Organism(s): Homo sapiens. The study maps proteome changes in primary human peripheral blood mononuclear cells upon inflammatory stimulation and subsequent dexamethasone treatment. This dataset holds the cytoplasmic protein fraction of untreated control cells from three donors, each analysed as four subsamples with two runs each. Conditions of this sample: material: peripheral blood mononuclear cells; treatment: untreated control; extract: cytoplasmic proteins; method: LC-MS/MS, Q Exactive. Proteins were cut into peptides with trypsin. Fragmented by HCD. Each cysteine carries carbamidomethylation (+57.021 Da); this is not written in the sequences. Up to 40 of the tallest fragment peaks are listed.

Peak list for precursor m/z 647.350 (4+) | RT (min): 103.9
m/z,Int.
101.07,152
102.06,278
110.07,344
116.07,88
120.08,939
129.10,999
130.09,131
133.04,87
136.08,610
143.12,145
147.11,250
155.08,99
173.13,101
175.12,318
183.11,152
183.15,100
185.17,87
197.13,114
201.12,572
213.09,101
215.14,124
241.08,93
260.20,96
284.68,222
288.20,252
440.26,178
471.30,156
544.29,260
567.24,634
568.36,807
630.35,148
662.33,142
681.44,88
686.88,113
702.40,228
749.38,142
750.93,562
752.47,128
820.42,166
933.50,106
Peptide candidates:
#1 EVKQLQ[+0.9840]EETPPGGPLTEALPPARK - weak
#2 EVKQ[+0.9840]LQEETPPGGPLTEALPPARK - very weak
#3 EVKQLQEETPPGGPLTEALPPARK with an M+1 precursor - very weak
Protein match: NADH dehydrogenase [ubiquinone] 1 beta subcomplex subunit 9 (NDUFB9, Q9Y6M9) | Position in protein: 136-159 | Taxon: Homo sapiens | Measured neutral mass: 2585.371 Da
Annotated peaks (top candidate): y1-H2O at 129.10, y5 at 568.36, a2 at 201.12, y15++ at 750.93, a1 at 102.06, y1 at 147.11, y14++ at 702.40, y5++ at 284.68, y4 at 471.30, imm. Q at 101.07, y1-NH3 at 130.09, y7 at 752.47, y6 at 681.44